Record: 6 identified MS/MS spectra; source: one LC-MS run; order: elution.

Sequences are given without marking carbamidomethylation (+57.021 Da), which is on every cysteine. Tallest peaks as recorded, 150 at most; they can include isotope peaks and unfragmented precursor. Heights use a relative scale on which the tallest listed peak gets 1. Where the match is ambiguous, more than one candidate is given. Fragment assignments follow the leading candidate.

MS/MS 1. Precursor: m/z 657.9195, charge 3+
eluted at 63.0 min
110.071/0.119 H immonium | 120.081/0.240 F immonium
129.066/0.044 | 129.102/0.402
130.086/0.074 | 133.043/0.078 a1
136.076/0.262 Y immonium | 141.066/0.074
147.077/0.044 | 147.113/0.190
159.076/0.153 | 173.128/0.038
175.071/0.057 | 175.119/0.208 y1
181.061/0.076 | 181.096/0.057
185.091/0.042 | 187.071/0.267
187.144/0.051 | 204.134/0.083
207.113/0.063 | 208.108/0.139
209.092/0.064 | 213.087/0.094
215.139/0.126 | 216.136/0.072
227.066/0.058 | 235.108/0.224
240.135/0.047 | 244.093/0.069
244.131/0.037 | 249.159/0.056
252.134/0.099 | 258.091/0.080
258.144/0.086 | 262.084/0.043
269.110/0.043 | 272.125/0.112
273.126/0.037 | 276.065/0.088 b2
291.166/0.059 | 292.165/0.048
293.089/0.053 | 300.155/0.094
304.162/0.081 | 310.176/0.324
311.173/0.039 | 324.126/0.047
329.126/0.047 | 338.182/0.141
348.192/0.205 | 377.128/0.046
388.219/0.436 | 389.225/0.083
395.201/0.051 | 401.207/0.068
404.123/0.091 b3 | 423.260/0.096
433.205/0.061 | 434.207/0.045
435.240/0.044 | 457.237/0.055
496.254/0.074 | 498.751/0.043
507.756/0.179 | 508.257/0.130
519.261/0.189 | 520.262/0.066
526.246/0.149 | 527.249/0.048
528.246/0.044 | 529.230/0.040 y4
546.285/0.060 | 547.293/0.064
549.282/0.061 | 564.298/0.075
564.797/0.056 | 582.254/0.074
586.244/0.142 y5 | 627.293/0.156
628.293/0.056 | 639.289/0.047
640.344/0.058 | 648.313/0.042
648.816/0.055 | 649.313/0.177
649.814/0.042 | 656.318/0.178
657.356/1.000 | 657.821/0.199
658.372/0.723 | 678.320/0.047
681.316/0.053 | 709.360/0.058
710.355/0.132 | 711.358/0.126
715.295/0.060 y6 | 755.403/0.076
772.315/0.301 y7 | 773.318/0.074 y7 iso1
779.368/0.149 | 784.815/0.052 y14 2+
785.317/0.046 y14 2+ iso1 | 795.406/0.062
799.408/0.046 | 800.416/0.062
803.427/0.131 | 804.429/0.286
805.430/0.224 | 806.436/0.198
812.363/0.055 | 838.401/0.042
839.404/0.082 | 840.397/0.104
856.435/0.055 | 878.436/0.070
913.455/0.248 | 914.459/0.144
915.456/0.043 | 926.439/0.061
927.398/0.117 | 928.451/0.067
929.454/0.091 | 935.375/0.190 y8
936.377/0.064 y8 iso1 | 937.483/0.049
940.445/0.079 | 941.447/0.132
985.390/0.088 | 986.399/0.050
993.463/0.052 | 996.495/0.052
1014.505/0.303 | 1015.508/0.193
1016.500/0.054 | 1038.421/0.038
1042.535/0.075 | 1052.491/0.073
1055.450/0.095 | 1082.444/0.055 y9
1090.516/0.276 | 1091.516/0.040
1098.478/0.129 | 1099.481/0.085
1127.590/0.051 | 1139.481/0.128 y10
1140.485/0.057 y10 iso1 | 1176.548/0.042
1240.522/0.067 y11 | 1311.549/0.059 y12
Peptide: CDQPCATGFYGEGCGHR
Probability: 99%
Formula: C79H114N26O28S3
Protein's organism: Mus musculus
Likely interfering peptide: NM[Oxidation]QDMVEDYR (2+, m/z 658.77): b2 262.084, y2 338.182, y4 582.254, y5 681.316, y6 812.363, y8 1055.450

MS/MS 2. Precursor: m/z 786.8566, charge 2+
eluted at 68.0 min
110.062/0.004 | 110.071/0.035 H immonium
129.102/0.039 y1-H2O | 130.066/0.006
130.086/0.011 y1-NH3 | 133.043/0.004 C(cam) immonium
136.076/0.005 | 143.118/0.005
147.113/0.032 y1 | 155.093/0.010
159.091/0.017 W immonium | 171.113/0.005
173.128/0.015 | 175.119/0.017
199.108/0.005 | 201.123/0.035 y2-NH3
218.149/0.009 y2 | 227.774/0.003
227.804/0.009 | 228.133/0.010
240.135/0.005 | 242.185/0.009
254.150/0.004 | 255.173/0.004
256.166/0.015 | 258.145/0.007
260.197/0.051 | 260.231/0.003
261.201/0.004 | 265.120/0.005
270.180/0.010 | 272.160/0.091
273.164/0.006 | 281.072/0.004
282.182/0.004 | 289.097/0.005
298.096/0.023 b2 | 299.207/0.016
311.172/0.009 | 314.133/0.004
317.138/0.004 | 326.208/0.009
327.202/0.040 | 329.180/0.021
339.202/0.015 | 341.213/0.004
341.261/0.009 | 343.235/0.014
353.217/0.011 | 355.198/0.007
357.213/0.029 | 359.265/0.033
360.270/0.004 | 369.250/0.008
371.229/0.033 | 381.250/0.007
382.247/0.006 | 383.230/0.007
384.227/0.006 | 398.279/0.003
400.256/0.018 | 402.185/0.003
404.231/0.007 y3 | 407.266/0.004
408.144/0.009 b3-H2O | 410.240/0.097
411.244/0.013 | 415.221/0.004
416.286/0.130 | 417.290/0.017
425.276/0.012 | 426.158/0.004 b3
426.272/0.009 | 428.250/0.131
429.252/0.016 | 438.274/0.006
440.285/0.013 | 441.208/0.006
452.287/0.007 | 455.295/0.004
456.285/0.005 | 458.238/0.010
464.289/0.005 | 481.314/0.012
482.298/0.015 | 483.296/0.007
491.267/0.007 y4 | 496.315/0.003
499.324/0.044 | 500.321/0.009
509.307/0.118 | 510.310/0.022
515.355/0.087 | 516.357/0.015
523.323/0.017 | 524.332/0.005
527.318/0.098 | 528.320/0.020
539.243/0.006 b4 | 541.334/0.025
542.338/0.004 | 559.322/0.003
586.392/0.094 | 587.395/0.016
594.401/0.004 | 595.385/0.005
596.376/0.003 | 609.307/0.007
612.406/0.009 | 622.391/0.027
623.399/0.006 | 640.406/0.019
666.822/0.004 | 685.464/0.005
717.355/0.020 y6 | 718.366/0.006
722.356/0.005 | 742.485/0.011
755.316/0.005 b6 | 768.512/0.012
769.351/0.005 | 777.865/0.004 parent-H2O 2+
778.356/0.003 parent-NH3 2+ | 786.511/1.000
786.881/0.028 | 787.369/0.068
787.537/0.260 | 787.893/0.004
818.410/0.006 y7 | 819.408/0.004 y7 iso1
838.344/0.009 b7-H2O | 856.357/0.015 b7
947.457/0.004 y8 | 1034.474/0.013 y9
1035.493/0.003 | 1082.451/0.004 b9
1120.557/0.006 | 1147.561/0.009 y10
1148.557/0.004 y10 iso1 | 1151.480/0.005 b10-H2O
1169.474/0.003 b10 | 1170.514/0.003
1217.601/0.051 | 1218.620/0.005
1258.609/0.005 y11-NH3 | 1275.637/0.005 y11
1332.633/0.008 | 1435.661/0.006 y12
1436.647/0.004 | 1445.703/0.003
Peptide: HCQLSETPESWAK
Probability: 90%
Formula: C67H101N19O23S
Protein's organism: Mus musculus

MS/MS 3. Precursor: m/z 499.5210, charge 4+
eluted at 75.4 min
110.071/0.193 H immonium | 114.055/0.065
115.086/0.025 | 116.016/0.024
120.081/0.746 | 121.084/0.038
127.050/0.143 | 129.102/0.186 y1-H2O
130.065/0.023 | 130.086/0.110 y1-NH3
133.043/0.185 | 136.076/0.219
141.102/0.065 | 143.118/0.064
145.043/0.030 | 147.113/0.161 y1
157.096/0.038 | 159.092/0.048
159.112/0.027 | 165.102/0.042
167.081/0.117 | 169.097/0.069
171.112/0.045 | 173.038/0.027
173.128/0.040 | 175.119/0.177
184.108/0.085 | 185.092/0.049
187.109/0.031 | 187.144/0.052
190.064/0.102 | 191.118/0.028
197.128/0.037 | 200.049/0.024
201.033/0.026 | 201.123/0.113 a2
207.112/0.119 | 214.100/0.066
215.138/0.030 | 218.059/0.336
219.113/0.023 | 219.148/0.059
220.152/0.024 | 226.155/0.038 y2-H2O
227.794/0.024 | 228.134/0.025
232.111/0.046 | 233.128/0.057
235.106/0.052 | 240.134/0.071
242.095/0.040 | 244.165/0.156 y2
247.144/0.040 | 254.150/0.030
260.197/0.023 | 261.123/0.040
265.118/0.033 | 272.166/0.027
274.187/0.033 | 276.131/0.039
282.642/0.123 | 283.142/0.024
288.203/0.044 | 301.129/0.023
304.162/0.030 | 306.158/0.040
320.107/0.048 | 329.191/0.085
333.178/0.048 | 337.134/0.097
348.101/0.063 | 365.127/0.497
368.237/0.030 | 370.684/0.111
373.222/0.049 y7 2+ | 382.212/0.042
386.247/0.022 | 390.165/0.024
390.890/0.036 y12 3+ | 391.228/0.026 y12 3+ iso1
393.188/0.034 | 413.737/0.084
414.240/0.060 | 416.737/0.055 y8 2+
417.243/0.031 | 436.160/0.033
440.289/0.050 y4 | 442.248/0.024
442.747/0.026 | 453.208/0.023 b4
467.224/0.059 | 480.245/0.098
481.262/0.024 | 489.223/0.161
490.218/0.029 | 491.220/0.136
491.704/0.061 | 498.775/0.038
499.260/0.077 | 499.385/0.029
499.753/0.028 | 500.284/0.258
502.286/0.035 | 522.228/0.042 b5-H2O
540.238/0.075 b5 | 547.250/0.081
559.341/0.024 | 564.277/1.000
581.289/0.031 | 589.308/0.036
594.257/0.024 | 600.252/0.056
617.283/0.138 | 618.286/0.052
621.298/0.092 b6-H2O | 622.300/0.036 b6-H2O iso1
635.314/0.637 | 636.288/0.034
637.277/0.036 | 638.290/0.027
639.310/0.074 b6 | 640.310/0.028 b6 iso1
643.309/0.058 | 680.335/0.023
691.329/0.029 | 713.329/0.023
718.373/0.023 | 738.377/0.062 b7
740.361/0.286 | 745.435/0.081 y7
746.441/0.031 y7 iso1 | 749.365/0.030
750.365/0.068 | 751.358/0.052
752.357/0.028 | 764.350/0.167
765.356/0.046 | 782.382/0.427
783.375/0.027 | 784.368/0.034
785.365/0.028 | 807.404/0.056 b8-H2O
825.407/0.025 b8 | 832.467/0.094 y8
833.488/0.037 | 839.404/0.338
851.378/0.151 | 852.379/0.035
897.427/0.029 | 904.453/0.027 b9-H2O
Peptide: DISHSVVSPAAVSPAHPVPK
Probability: 90%
Formula: C89H143N25O27
Protein's organism: Mus musculus

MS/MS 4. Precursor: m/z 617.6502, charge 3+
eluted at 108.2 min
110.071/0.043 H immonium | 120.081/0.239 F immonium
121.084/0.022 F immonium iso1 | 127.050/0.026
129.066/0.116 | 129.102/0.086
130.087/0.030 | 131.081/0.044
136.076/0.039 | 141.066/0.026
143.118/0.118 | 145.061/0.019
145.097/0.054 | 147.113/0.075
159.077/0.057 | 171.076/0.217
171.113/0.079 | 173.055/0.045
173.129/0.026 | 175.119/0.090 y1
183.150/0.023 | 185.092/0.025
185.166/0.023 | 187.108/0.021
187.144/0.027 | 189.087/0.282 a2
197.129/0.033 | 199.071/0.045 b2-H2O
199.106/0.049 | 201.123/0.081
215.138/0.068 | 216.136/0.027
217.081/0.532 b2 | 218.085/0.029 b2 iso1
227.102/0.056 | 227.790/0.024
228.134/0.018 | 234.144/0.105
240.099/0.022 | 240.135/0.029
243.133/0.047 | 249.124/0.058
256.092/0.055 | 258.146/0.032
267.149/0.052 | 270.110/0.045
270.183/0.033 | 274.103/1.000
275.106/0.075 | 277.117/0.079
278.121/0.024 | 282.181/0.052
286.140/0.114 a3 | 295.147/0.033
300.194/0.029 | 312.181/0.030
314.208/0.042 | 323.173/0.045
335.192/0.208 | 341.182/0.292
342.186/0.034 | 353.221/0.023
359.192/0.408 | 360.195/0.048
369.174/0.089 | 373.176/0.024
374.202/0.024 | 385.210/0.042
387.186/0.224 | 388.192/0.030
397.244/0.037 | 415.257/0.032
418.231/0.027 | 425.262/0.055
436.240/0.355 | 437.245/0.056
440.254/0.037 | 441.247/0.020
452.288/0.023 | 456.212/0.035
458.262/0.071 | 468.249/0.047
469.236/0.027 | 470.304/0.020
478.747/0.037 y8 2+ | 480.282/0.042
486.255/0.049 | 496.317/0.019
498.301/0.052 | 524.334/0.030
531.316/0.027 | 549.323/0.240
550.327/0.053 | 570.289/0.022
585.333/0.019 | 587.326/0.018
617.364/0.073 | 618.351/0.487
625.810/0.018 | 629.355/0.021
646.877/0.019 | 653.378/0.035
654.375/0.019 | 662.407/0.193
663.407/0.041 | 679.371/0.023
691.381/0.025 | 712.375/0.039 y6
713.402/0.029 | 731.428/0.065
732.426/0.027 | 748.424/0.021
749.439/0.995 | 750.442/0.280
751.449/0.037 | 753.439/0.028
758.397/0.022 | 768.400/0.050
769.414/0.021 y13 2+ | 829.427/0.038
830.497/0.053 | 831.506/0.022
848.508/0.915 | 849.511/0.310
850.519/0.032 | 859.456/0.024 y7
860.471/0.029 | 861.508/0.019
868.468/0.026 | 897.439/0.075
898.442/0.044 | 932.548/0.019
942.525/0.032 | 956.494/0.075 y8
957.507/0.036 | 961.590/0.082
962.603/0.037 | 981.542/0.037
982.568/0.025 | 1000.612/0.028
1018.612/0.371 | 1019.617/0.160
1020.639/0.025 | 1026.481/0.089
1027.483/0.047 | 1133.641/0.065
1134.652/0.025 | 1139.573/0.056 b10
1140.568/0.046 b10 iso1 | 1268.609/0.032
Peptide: ESPEIEPLPFTLAHDR
Probability: 85%
Formula: C83H127N21O27
Protein's organism: Mus musculus
Likely interfering peptide: TDGLVSLLTTSK (2+, m/z 617.85): y1 147.113, y2 234.144, b3 274.103, y3 335.192, b4 387.186, y4 436.240, b5 486.255, y5 549.323, y6 662.407, y7 749.439, y8 848.508, y9 961.590, y10 1018.612, y11 1133.641

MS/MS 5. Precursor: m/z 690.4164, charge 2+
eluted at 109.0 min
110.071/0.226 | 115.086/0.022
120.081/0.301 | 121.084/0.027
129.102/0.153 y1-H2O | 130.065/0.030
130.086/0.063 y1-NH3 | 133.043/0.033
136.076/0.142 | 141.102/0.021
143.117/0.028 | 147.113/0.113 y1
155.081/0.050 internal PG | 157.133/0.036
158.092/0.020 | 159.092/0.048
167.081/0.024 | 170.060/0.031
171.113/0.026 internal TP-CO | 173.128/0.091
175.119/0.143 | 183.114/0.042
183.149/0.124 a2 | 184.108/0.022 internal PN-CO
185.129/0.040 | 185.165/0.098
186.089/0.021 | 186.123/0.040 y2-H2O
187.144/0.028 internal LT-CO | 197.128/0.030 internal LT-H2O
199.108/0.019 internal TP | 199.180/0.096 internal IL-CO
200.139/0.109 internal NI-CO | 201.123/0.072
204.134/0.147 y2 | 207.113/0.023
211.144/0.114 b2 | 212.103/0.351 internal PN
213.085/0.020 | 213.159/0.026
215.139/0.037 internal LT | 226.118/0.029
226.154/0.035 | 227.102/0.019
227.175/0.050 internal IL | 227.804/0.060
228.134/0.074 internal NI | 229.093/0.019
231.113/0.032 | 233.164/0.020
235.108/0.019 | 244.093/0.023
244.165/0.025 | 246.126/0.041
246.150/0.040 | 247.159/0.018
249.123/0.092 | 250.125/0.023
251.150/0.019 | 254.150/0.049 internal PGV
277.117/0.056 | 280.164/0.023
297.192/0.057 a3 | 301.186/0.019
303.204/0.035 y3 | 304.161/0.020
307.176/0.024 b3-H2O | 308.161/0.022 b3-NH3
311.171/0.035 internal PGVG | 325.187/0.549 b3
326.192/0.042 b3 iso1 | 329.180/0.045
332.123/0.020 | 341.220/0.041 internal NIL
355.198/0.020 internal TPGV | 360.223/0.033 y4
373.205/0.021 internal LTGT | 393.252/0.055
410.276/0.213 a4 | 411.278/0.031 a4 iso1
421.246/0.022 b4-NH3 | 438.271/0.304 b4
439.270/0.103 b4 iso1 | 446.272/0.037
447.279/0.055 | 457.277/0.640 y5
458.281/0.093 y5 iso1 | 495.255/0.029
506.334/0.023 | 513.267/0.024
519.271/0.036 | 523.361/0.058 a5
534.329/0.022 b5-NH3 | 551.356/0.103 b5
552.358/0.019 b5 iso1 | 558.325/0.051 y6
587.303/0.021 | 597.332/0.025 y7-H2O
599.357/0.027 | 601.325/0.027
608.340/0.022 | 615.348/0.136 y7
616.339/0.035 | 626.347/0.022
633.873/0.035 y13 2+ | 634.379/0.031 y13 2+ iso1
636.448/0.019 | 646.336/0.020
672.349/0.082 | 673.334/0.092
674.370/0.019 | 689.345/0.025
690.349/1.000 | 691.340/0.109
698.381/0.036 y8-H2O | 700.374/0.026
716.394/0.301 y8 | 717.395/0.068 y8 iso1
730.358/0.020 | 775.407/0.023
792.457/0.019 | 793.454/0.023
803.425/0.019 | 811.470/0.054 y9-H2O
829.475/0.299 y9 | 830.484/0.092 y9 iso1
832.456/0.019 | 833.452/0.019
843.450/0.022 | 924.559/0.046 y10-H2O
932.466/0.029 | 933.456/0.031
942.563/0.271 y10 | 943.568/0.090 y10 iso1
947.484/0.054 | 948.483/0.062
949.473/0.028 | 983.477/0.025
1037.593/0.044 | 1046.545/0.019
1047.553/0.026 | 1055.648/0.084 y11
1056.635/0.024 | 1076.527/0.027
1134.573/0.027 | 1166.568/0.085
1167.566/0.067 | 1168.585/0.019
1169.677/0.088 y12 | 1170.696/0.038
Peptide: LPNILLTGTPGVGK
Probability: 99%
Formula: C63H110N16O18
Protein's organism: Mus musculus
Likely interfering peptide: EFLLSLDDSVDETEAVKR (3+, m/z 689.35): y1 175.119, b2 277.117, y7 832.456, b8 933.456, y8 947.484, y9 1046.545

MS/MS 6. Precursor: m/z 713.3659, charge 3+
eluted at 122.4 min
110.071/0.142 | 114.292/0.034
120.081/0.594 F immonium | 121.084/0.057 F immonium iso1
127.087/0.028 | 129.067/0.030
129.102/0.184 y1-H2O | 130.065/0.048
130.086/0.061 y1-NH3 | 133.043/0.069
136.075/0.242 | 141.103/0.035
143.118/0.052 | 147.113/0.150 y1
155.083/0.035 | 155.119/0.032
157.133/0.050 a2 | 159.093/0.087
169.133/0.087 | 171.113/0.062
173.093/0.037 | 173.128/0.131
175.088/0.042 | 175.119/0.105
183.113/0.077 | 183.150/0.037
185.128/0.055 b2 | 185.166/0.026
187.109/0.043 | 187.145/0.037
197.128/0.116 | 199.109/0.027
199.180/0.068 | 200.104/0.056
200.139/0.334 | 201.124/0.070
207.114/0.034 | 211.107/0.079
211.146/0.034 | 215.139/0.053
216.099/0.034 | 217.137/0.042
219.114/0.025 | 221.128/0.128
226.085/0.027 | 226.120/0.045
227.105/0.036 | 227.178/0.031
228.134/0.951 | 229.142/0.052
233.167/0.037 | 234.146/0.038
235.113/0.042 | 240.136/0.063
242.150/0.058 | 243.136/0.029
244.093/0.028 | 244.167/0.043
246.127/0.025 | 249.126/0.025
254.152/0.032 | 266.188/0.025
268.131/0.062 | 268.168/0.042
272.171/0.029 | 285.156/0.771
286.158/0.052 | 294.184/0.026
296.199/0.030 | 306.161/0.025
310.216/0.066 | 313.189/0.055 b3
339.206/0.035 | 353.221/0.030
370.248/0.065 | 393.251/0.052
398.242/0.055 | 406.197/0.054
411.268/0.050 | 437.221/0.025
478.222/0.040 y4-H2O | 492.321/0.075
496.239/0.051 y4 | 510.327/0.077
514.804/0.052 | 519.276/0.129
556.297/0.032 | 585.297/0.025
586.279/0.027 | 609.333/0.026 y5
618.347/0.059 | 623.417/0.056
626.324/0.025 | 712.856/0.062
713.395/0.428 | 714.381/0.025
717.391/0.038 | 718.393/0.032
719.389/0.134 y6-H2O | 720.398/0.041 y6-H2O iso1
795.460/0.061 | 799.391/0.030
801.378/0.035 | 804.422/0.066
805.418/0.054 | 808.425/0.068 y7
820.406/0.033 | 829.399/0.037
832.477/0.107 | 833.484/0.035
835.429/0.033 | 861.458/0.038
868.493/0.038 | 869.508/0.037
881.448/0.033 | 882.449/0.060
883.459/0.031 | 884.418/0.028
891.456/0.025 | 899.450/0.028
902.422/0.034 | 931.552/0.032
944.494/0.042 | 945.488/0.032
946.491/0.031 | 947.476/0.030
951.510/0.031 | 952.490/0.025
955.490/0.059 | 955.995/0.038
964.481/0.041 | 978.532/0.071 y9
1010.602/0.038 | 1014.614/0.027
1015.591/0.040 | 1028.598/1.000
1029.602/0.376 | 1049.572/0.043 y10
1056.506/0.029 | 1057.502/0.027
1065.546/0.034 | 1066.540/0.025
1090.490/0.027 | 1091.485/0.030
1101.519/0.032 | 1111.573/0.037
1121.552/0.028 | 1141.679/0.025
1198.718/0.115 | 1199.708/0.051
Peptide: LAQVADDGAFTAGLAQLSFDK
Probability: 90%
Formula: C95H148N24O32
Protein's organism: Mus musculus
Likely interfering peptide: NLGIPVITVLGDSK (2+, m/z 713.42): b2 228.134, y2 234.146, b3 285.156, b4 398.242, y4 406.197, y5 519.276, y6 618.347, y8 832.477, y9 931.552, y10 1028.598

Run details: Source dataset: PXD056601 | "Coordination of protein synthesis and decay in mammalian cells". Derived from Mus musculus. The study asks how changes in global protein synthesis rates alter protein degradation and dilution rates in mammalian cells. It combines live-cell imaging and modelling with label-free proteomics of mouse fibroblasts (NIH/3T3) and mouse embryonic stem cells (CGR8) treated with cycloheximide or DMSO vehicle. The digestion used trypsin. Spectra were recorded on Orbitrap Exploris 480 using HCD fragmentation.